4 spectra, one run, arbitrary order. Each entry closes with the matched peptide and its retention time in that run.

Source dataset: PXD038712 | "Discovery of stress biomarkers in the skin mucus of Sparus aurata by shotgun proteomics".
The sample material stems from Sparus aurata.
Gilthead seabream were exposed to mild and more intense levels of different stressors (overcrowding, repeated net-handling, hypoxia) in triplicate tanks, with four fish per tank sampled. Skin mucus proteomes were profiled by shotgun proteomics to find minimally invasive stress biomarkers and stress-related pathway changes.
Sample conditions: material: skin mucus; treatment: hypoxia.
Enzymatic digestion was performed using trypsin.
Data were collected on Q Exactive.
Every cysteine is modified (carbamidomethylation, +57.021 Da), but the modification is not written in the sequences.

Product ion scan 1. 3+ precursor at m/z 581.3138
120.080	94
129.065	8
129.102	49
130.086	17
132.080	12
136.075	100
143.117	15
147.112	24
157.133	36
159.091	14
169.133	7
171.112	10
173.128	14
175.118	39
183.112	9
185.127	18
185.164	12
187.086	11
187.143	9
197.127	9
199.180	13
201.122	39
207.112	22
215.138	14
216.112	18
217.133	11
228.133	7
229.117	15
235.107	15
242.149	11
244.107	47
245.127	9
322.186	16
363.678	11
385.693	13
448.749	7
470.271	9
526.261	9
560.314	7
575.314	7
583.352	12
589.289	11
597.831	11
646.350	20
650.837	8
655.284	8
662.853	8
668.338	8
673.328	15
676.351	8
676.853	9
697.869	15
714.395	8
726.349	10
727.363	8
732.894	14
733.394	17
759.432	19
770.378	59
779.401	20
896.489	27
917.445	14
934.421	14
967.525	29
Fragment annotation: 175.12 [y1 +R]; 575.31 [y5]; 646.35 [y6 +A]; 759.43 [y7 +L]; 896.49 [y8 +H]; 448.75 [y8++]; 967.53 [y9 +A]; 597.83 [y11++ +NI]; 697.87 [y13++ +AE]; 779.40 [y14++ +Y]; 185.13 [b2 +LA]; 157.13 [a2]; 322.19 [internal IAH]; 136.08 [immonium Y]
Likeliest peptide: LAYAENIAHLAESALR, confident, 99%
Elution time: 135.1 minutes

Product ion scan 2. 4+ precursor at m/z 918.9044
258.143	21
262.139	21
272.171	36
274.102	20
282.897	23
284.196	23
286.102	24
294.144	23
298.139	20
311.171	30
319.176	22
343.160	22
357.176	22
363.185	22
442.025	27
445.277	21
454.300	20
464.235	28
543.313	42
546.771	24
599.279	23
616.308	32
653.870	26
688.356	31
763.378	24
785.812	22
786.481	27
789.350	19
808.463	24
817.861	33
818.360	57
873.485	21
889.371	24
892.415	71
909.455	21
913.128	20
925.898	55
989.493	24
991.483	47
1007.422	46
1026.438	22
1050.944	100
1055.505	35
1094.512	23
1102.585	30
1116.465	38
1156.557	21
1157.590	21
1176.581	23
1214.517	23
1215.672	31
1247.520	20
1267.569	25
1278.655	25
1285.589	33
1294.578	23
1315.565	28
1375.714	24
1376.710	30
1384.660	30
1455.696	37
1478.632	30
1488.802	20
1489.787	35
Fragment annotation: 262.14 [y2 +DK]; 363.19 [y3 +T]; 464.24 [y4 +T]; 889.37 [y7 +CHQ]; 1026.44 [y8 +H]; 1214.52 [y10 +ST]; 1315.57 [y11 +T]; 1478.63 [y12 +Y]; 789.35 [y13++ +V]; 817.86 [y14++ +G]; 925.90 [y16++ +SE]; 1007.42 [y17++ +Y]; 1050.94 [y18++ +S]; 1116.47 [y19++ +M]; 1247.52 [y21++ +DF]; 311.17 [b3 +NPV]; 616.31 [b6 +SFA]; 763.38 [b7 +F]; 892.42 [b8 +E]; 991.48 [b9 +V]; 1294.58 [b12 +TSD]; 294.14 [b3-NH3]; 599.28 [b6-NH3]; 274.10 [internal SEG]; 818.36 [y14++ 13C]
Likeliest peptide: NPVSFAFEVTSDFMSYSEGVYTSTHCHQTTDK, confident, 99%
Elution time: 150.3 minutes

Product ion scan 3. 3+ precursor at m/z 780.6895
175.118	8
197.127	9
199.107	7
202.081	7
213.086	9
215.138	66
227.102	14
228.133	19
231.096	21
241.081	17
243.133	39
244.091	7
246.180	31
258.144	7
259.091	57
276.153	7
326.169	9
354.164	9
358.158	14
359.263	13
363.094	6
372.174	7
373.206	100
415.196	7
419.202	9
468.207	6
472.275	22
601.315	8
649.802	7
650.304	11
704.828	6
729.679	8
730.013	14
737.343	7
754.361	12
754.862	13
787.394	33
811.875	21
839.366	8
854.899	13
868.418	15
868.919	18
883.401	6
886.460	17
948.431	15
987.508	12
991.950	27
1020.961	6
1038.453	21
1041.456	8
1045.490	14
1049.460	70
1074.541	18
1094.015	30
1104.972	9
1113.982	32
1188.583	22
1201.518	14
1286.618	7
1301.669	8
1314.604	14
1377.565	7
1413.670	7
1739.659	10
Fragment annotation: 246.18 [y2 +VK]; 359.26 [y3 +L]; 704.83 [y11++]; 754.36 [y12++ +V]; 811.88 [y13++ +D]; 868.42 [y14++ +I]; 948.43 [y15++ +C]; 991.95 [y16++ +S]; 1049.46 [y17++ +D]; 1113.98 [y18++ +E]; 243.13 [b2 +IE]; 358.16 [b3 +D]; 1104.97 [y18-H2O++]; 215.14 [a2]; 354.16 [internal EEL-H2O]; 363.09 [internal DSC]; 372.17 [internal EEL]; 754.86 [y12++ 13C]; 868.92 [y14++ 13C]
Likeliest peptide: IEDSCIDVSRCVCEEELVK, confident, 99%
Elution time: 85.6 minutes

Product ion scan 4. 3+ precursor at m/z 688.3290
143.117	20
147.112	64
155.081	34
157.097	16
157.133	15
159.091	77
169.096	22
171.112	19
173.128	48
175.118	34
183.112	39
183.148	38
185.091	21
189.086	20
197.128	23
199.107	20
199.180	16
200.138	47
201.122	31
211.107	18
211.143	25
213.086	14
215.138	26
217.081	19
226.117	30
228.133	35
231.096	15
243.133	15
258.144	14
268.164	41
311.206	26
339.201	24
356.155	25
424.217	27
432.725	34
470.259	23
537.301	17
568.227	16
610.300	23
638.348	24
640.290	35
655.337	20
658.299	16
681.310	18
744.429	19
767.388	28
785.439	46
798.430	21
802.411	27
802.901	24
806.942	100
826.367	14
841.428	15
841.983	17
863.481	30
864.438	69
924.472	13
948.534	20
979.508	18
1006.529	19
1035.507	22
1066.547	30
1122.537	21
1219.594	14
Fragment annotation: 147.11 [y1 +K]; 424.22 [y3 +NY]; 537.30 [y4 +I]; 638.35 [y5 +T]; 767.39 [y6 +E]; 864.44 [y7 +P]; 432.73 [y7++]; 1035.51 [y9 +GN]; 1122.54 [y10 +S]; 1219.59 [y11 +P]; 610.30 [y11++]; 228.13 [b2 +QV]; 658.30 [b6]; 211.11 [b2-NH3]; 640.29 [b6-H2O]; 826.37 [b7-H2O]; 200.14 [a2]; 356.16 [internal PSGN]; 159.09 [immonium W]
Likeliest peptide: QVDSIDWPSGNPETINYK, confident, 99%
Elution time: 103.1 minutes